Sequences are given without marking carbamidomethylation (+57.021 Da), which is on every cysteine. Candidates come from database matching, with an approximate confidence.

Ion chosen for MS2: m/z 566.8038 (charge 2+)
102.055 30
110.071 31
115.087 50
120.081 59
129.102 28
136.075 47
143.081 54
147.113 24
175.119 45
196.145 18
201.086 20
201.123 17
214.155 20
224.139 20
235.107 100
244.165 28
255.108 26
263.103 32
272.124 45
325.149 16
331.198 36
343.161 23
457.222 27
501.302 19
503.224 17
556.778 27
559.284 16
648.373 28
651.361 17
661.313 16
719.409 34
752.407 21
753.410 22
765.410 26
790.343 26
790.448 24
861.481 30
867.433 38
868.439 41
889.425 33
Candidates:
#1 AAEAAAFAVSPK 99%
Elemental formula: C51H81N13O16
Monoisotopic mass: 1131.5924 Da
Bond coverage: 9 of 11
Observed mass: 1131.593 Da
Residues whose order the peaks leave open: A8-V9
Fragment assignments: 147.113 [y1] | 244.165 [y2] | 331.198 [y3] | 501.302 [y5] | 648.373 [y6] | 719.409 [y7] | 790.448 [y8] | 861.481 [y9] | 143.081 [b2] | 272.124 [b3] | 343.161 [b4] | 129.102 [y1-H2O] | 325.149 [b4-H2O] | 115.087 [a2] | 201.086 [internal AE] | 102.055 [Imm-E] | 120.081 [Imm-F]

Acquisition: The peptides come from proteins digested with trypsin. Instrument used: Q Exactive HF. Fragmentation used: HCD.